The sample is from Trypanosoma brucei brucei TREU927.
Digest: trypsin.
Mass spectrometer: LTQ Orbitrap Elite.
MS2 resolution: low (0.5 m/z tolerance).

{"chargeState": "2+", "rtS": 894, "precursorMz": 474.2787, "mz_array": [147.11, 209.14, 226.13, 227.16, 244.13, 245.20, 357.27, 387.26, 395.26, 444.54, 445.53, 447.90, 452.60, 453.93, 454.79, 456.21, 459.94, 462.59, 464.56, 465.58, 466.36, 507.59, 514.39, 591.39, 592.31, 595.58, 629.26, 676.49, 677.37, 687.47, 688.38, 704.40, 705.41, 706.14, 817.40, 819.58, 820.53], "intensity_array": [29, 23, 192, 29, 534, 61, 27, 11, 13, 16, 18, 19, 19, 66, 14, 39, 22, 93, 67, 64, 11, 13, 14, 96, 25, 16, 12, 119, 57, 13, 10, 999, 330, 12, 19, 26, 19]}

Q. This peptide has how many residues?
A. 8 amino acid residues.

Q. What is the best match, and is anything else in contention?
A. RMVGFIPK (almost certain, 99%)

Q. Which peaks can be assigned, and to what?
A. 147.11: y(1); 226.13: y(2)-H2O; 244.13: y(2); 357.27: y(3); 591.39: b(5); 592.31: b(5) isotope; 676.49: a(6); 704.40: b(6); 705.41: b(6) isotope

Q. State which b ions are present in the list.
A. b5 and b6.

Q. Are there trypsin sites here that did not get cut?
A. Number missed: 1, directly after R1.